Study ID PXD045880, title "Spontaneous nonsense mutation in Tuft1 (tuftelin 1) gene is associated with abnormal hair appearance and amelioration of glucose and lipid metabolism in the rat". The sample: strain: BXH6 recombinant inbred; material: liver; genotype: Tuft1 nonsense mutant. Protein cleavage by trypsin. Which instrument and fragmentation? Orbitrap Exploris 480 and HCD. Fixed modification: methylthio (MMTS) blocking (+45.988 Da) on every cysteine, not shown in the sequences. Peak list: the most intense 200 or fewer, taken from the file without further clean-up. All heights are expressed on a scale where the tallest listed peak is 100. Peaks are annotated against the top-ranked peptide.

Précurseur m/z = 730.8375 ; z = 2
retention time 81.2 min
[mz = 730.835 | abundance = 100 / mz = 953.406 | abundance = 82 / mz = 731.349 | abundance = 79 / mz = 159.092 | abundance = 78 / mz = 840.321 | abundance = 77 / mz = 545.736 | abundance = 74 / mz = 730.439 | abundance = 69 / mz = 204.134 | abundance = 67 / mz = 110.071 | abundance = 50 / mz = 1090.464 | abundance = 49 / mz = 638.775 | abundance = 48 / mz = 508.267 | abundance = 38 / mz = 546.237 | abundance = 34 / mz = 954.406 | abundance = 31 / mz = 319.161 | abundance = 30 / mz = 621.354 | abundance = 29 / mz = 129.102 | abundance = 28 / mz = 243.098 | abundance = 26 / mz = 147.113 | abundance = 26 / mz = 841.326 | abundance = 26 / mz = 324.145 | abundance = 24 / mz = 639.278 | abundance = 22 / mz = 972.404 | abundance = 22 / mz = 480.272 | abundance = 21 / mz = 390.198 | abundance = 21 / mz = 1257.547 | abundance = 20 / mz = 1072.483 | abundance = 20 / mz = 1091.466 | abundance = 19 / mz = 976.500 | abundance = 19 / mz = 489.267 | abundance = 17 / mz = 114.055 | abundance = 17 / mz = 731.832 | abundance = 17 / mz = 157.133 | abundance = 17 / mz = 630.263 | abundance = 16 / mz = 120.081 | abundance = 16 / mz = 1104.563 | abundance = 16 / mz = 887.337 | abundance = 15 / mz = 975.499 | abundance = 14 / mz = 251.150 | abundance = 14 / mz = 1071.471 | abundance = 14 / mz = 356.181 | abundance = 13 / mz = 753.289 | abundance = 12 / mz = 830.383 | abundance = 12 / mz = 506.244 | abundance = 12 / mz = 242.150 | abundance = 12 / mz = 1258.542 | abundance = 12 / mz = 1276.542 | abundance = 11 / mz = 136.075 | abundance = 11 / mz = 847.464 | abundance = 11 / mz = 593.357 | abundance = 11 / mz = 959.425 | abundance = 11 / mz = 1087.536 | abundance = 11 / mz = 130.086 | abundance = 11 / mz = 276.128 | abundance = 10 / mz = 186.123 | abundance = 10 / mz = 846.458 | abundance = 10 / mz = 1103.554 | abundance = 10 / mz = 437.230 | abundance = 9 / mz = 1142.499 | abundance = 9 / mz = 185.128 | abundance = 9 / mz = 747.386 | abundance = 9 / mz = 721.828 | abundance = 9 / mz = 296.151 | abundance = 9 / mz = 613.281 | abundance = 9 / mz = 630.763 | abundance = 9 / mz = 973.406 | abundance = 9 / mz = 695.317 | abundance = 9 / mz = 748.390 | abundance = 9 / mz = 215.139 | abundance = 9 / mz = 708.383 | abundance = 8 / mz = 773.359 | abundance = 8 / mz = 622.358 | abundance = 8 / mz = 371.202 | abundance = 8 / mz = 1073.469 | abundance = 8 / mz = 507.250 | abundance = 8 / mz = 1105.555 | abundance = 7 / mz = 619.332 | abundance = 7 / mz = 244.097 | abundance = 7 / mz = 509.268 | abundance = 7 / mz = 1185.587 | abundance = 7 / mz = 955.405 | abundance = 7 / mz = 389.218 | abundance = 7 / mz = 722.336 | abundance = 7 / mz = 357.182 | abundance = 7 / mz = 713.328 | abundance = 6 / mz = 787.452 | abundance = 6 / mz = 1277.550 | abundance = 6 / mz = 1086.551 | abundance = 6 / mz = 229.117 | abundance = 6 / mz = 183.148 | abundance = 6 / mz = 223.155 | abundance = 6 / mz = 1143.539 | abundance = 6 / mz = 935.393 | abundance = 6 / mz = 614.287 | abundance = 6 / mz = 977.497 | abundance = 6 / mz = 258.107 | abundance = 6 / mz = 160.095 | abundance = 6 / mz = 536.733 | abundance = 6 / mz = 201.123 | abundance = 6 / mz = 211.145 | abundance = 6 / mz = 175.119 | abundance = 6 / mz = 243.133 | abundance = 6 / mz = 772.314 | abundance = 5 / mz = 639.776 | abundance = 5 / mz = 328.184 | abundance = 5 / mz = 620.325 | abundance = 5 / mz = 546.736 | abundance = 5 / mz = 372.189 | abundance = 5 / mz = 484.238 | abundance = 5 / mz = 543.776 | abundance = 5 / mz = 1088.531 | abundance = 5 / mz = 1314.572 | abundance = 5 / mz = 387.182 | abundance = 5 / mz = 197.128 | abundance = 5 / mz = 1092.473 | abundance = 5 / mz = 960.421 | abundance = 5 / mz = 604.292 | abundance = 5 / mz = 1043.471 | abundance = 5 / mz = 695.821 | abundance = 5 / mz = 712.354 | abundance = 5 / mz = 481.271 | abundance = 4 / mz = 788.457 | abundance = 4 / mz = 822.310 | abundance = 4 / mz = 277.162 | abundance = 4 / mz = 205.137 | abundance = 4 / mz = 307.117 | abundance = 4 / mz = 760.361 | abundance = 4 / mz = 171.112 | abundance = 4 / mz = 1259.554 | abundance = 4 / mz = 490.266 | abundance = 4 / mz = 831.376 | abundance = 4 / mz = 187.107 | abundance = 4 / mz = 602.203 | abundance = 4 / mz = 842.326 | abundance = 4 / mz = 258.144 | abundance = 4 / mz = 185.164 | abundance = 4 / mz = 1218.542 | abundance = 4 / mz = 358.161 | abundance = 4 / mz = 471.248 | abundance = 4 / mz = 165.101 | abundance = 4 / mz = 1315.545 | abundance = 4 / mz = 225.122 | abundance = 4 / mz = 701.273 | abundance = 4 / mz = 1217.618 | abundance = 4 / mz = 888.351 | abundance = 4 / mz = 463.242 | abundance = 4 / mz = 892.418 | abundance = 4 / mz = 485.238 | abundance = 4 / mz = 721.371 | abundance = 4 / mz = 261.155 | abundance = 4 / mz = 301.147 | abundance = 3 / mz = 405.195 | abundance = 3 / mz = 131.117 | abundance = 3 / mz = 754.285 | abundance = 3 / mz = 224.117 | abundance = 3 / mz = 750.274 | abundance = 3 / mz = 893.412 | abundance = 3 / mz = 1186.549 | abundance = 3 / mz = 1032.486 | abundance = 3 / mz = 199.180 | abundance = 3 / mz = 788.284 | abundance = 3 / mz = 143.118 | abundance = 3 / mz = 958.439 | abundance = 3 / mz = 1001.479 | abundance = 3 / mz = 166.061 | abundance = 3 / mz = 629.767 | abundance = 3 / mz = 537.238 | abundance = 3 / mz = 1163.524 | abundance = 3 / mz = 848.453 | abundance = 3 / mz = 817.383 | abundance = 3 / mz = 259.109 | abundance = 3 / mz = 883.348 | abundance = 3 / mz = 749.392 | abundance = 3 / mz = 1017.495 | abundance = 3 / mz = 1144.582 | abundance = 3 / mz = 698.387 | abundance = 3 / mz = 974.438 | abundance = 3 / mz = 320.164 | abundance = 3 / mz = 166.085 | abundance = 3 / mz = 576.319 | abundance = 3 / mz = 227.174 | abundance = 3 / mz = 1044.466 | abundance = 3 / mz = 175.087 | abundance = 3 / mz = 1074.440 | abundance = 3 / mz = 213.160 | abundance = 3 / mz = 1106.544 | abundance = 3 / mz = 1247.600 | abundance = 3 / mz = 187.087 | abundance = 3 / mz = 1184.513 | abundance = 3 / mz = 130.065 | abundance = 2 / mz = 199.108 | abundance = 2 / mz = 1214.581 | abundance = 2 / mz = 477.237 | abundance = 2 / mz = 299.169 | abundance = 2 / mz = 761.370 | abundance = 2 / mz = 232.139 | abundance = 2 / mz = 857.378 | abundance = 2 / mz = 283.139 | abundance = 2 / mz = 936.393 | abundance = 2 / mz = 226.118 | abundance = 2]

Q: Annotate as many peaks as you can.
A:
110.071,imm(H)
129.102,y1-H2O
130.086,y1-NH3
143.118,int(VA-CO)
147.113,y1
157.133,a2
159.092,imm(W)
160.095,imm(W) M+1
171.112,int(VA)
185.128,b2
186.123,y2-H2O
187.107,y2-NH3
201.123,int(LS)
204.134,y2
205.137,y2 M+1
223.155,int(HL-CO)
251.150,int(HL)
296.151,int(WH-CO)
301.147,y3-H2O
319.161,y3
320.164,y3 M+1
324.145,int(WH)
372.189,y4-H2O
390.198,y4
437.230,int(LWH)
480.272,a4
481.271,a4 M+1
489.267,y5
490.266,y5 M+1
508.267,b4
509.268,b4 M+1
536.733,y10-H2O²⁺
537.238,y10-H2O²⁺ M+1
545.736,y10²⁺
546.237,y10²⁺ M+1
546.736,y10²⁺ M+2
593.357,a5
604.292,y6
621.354,b5
622.358,b5 M+1
629.767,y11-H2O²⁺
630.263,y11-NH3²⁺
630.763,y11-NH3²⁺ M+1
638.775,y11²⁺
639.278,y11²⁺ M+1
639.776,y11²⁺ M+2
695.317,y12²⁺
695.821,y12²⁺ M+1
708.383,b6
721.828,prec-H2O²⁺
722.336,prec-H2O²⁺ M+1
730.835,prec²⁺
753.289,y7
754.285,y7 M+1
822.310,y8-H2O
840.321,y8
841.326,y8 M+1
842.326,y8 M+2
857.378,b7
935.393,y9-H2O
936.393,y9-H2O M+1
953.406,y9
954.406,y9 M+1
955.405,y9 M+2
972.404,b8
973.406,b8 M+1
1071.471,b9
1090.464,y10
1091.466,y10 M+1
1092.473,y10 M+2
1257.547,b11
1258.542,b11 M+1
1259.554,b11 M+2
1276.542,y11
1277.550,y11 M+1

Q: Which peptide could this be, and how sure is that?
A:
1. ALWHLSCDVADGK - 99%
Probably co-isolated: FQLLEGPPESMGR, charge 2, m/z 730.87; its peaks: y1 175.119, y2 232.139, b3 389.218, y7 773.359, y8 830.383, y9 959.425, y11 1185.587